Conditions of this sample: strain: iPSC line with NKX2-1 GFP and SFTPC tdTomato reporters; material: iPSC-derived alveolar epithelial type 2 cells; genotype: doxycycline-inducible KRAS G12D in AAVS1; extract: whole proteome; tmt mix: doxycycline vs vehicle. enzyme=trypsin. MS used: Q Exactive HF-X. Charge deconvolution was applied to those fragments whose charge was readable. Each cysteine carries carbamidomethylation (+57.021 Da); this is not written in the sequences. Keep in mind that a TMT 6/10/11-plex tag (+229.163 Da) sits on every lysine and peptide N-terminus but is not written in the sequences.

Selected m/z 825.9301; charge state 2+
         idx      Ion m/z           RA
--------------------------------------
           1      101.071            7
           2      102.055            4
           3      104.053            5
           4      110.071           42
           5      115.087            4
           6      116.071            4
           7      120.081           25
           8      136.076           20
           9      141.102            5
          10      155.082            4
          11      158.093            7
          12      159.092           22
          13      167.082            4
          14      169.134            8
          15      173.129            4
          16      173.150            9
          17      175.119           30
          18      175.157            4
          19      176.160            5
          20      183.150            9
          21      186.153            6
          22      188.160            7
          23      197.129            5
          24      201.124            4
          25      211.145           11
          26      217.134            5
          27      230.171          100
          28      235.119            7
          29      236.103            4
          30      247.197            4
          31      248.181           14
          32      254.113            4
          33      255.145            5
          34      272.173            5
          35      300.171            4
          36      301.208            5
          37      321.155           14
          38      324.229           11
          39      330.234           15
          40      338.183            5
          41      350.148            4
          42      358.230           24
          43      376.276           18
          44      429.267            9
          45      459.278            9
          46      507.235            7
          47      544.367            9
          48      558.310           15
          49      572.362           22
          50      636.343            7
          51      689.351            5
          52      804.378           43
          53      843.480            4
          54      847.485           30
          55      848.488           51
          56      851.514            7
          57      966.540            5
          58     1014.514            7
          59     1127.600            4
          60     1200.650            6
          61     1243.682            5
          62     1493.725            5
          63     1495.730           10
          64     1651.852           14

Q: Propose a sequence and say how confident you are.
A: QAEMDPILWYR
Assignment confidence: very high
Runners-up: -

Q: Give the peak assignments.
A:
y(1) 175.119
y(2) 338.183
y(6) 847.485
b(1) 358.230
b(2) 429.267
b(3) 558.310
b(4) 689.351
b(5) 804.378
b(7) 1014.514
b(8) 1127.600
y(1)-NH3 158.093
y(2)-NH3 321.155
y(3)-NH3 507.235
a(1) 330.234
int(PIL) 324.229
imm(Q) 101.071
imm(E) 102.055
imm(M) 104.053
imm(Y) 136.076
imm(W) 159.092
tag ion 230.171

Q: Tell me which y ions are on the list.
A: y1, y2 and y6.